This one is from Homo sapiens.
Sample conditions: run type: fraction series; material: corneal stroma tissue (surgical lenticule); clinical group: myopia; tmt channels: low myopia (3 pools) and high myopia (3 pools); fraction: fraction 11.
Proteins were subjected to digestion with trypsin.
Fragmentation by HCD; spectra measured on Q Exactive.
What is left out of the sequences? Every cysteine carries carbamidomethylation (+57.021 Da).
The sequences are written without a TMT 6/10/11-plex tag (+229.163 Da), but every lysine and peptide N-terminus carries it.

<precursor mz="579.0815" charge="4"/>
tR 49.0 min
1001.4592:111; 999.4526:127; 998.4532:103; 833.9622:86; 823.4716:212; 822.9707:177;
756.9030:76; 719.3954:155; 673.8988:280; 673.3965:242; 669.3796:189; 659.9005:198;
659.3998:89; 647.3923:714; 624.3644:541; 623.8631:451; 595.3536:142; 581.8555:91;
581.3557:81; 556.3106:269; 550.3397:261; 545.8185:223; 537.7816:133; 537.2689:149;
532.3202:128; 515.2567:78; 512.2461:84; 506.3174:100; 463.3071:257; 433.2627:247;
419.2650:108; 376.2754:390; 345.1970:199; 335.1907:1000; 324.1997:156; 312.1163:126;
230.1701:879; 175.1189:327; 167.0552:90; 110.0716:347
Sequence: DYKPQVGVIADPSSK + a sodium ion in place of a proton (+21.982 Da) (site open)
Estimated confidence: 0.90
Source protein: Collagen alpha-1(XII) chain (COL12A1, Q99715)
Residues: 2603-2617
Protein's organism: Homo sapiens
Ion assignments:
1001.4592:111 "?"; 999.4526:127 "?"; 998.4532:103 "?"; 833.9622:86 "b11(2+)"; 823.4716:212 "?"; 822.9707:177 "?";
756.9030:76 "?"; 719.3954:155 "?"; 673.8988:280 "b8(2+) M+1"; 673.3965:242 "b8(2+)"; 669.3796:189 "?"; 659.9005:198 "?";
659.3998:89 "?"; 647.3923:714 "y4"; 624.3644:541 "b7(2+) M+1"; 623.8631:451 "b7(2+)"; 595.3536:142 "b6(2+)"; 581.8555:91 "?";
581.3557:81 "?"; 556.3106:269 "?"; 550.3397:261 "y3"; 545.8185:223 "b5(2+)"; 537.7816:133 "?"; 537.2689:149 "?";
532.3202:128 "?"; 515.2567:78 "?"; 512.2461:84 "?"; 506.3174:100 "?"; 463.3071:257 "y2"; 433.2627:247 "b3(2+)";
419.2650:108 "?"; 376.2754:390 "y1"; 345.1970:199 "b1"; 335.1907:1000 "?"; 324.1997:156 "y4(2+)"; 312.1163:126 "?";
230.1701:879 "intact tag"; 175.1189:327 "?"; 167.0552:90 "?"; 110.0716:347 "?"